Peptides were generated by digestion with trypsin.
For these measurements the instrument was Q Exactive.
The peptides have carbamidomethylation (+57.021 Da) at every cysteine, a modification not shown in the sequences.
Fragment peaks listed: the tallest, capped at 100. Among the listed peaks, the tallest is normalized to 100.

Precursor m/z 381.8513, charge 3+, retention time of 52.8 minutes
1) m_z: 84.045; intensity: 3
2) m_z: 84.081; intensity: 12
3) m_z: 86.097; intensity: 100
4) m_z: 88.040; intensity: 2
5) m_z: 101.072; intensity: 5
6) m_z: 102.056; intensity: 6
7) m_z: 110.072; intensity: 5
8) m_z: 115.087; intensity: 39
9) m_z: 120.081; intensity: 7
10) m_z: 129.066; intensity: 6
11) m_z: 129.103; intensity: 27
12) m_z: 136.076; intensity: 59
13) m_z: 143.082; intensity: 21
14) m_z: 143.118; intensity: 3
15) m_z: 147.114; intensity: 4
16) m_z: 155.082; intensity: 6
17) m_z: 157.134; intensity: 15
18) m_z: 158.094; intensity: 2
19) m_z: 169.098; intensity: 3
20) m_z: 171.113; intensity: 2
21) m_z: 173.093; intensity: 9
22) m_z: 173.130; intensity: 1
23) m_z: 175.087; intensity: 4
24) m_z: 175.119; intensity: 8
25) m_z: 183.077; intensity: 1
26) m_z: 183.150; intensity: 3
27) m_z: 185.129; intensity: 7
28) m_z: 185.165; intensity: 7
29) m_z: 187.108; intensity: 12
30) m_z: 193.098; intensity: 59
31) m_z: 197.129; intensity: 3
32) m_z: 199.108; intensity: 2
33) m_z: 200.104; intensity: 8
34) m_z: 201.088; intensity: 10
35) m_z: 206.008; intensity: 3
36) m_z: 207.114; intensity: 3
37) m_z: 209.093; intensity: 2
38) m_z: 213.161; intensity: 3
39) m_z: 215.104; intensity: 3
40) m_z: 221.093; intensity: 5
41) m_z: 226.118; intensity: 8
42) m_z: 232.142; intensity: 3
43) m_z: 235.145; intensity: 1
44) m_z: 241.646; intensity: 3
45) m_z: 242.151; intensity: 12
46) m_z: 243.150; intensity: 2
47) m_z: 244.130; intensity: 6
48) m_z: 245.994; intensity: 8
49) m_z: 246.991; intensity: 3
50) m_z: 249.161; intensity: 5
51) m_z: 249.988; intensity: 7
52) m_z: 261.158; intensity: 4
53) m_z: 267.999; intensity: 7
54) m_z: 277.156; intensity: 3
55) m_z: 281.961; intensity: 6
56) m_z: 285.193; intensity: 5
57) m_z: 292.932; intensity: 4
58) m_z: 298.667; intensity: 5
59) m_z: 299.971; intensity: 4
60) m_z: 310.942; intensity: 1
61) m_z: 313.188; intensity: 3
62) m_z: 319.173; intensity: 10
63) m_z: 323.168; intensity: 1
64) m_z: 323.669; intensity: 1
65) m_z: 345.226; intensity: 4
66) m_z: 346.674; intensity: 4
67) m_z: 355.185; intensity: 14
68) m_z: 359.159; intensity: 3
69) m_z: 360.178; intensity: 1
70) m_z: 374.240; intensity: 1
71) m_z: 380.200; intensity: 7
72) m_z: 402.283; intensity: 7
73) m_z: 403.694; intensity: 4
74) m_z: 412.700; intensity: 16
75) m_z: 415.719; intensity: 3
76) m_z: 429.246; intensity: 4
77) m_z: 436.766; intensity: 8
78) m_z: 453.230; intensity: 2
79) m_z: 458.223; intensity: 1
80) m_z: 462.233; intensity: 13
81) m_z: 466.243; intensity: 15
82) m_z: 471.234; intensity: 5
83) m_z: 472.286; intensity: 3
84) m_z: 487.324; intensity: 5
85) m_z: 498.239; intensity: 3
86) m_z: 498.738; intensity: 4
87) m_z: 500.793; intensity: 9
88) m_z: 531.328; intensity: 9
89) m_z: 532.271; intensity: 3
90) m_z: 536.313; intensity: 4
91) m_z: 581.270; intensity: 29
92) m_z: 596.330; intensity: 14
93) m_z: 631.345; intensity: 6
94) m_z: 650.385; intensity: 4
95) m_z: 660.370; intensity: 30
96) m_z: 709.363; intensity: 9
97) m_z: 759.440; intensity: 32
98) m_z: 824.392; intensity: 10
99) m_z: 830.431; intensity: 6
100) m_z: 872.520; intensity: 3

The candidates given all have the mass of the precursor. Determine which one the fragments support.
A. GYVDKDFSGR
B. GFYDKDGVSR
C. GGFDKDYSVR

Answer: A (GYVDKDFSGR).

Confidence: almost certain
Assigned peaks:
y1 175.12
y2 232.14
y3 319.17
y4 466.24
y5 581.27
y6 709.36
y6^2 355.19
y7 824.39
y7^2 412.70
y8^2 462.23
b2 221.09
y1-NH3 158.09
y6-NH3^2 346.67
y7-H2O^2 403.69
y8-H2O^2 453.23
a2 193.10
internal DKD 359.16
internal VDKD 458.22
immonium K-NH3 84.08
immonium D 88.04
immonium F 120.08
immonium Y 136.08
Likely also present: AAGAIVEEVRK (3+, m/z 381.56): b2 143.08, y1 147.11, b3 200.10, y3 402.28, y4 531.33, y5 660.37, y6 759.44, y7 872.52